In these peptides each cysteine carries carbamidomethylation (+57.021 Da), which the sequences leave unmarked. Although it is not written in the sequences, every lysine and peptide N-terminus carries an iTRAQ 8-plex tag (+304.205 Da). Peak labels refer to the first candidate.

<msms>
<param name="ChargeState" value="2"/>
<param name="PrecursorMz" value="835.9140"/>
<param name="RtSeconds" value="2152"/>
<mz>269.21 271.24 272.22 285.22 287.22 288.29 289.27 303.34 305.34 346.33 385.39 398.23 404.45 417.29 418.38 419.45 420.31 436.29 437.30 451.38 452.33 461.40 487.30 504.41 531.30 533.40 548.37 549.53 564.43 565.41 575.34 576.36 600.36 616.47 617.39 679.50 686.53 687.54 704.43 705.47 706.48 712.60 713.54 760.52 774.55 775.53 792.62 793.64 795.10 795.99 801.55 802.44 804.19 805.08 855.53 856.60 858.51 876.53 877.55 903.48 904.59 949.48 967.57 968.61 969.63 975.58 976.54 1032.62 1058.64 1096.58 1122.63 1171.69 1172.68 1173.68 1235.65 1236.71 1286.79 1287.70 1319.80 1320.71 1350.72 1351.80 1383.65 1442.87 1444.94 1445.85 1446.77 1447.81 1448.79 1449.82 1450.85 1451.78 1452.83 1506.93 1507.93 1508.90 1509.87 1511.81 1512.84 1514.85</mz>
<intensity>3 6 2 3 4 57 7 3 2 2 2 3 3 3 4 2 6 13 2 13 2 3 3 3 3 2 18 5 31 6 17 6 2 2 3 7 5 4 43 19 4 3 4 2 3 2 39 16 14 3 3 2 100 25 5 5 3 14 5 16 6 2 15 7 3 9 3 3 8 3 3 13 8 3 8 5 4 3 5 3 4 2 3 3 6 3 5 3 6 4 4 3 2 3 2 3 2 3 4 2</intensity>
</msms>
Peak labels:
y2-NH3	271.24
y2	288.29
y3	417.29
b1	420.31
y4-NH3	487.30
y4	504.41
b2	533.40
y5	575.34
y5+i	576.36
y6	704.43
y6+i	705.47
y7-H2O	801.55
y8-H2O	858.51
y8	876.53
y8+i	877.55
b6-H2O	949.48
b6	967.57
b6+i	968.61
y9	975.58
y9+i	976.54
b7	1096.58
b10	1383.65
Rank 1: DLM[+31.9898]VGDEASELR
Estimated probability: 0.90
Alternatives: none
Molecular formula: C61[13C]7H115N18[15N]O27S | Error: -0.1 ppm | Intensity explained: 30% | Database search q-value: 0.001 | From protein: Actin-related protein 2 (Actr2, Q5M7U6) | Residues: 54-65 | Neutral mass: 1669.813 Da | Order taken from the database: G5-D6, L11-R12

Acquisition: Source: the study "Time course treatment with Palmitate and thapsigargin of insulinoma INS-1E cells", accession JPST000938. Sample species: Rattus rattus. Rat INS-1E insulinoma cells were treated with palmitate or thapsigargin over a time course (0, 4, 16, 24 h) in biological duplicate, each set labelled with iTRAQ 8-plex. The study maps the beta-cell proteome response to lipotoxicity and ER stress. Experimental condition: material: INS-1E insulinoma cells; strain: INS-1E. Digested with trypsin. Acquired on LTQ Orbitrap Velos with CID. Fragment masses are of low resolution, good to about 0.5 m/z.